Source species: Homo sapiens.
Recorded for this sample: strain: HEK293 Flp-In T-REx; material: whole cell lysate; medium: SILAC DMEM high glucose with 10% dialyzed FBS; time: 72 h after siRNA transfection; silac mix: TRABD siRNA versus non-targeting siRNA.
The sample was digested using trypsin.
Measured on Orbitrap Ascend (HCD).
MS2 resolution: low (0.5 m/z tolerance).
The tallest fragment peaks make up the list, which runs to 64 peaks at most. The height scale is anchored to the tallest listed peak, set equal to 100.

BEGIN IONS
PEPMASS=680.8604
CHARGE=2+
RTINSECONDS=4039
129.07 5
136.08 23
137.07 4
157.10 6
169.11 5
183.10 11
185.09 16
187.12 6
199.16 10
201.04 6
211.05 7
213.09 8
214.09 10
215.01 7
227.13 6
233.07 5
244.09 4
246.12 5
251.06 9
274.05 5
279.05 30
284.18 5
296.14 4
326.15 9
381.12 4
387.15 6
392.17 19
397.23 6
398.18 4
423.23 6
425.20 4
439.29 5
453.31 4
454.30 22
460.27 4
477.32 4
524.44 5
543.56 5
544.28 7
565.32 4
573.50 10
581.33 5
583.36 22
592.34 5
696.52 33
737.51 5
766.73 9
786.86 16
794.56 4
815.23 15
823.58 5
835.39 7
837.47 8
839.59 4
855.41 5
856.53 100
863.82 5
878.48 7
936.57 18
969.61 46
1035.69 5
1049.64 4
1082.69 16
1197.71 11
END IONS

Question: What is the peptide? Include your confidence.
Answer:
1. YDLLC(+57.02)LEGLVR(+10.01) - very high, 99%

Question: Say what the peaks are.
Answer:
185.09: y1
284.18: y2
397.23: y3
454.30: y4
583.36: y5
696.52: y6
856.53: y7
969.61: y8
1082.69: y9
1197.71: y10
279.05: b2
392.17: b3
565.32: y5-H2O
251.06: a2
477.32: a4
936.57: a8
1049.64: a9

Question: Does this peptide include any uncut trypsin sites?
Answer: Count: 0.